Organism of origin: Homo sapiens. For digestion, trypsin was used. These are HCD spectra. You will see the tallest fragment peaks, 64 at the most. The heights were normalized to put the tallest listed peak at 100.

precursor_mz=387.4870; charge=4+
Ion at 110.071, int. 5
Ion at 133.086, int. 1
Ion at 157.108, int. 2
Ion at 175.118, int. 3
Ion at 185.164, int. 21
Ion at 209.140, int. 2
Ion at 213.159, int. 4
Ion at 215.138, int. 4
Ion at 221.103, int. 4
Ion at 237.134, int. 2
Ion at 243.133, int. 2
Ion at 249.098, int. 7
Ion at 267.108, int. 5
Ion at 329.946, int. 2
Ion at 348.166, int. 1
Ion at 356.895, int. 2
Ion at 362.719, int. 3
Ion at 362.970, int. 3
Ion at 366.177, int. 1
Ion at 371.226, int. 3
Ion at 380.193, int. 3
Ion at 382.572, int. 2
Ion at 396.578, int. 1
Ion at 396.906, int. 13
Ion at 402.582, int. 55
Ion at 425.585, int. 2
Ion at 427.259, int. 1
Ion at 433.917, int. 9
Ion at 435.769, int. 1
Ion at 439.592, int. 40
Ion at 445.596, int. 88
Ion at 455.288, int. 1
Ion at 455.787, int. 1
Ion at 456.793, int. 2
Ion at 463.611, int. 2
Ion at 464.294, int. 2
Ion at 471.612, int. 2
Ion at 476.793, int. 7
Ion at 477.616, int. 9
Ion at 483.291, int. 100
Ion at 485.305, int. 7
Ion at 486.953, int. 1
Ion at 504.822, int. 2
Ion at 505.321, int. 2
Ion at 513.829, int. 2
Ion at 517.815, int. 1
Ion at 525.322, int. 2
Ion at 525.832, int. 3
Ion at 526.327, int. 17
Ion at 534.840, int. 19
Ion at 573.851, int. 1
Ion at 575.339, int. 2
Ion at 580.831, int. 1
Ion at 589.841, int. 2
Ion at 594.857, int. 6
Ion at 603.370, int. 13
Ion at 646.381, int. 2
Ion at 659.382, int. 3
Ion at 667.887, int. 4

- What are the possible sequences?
  * VLEHVVRVNARVR - very strong, 99%

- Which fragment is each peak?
  110.071 -> H immonium; 157.108 -> y(1)-H2O+; 175.118 -> y(1)+; 185.164 -> a(2)+; 209.140 -> internal HV-CO; 213.159 -> b(2)+; 215.138 -> internal LE-CO; 237.134 -> internal HV; 243.133 -> internal LE; 249.098 -> internal EH-H2O; 267.108 -> internal EH; 348.166 -> internal EHV-H2O; 356.895 -> y(9)+++; 362.719 -> y(12)++++; 362.970 -> y(12)++++ 13C; 366.177 -> internal EHV; 380.193 -> internal LEH; 402.582 -> y(10)+++; 427.259 -> y(7)-NH3++; 435.769 -> y(7)++; 445.596 -> y(11)+++; 476.793 -> y(8)-NH3++; 483.291 -> y(12)+++; 485.305 -> y(8)++; 526.327 -> y(9)-NH3++; 534.840 -> y(9)++; 594.857 -> y(10)-NH3++; 603.370 -> y(10)++; 659.382 -> b(6)-H2O+; 667.887 -> y(11)++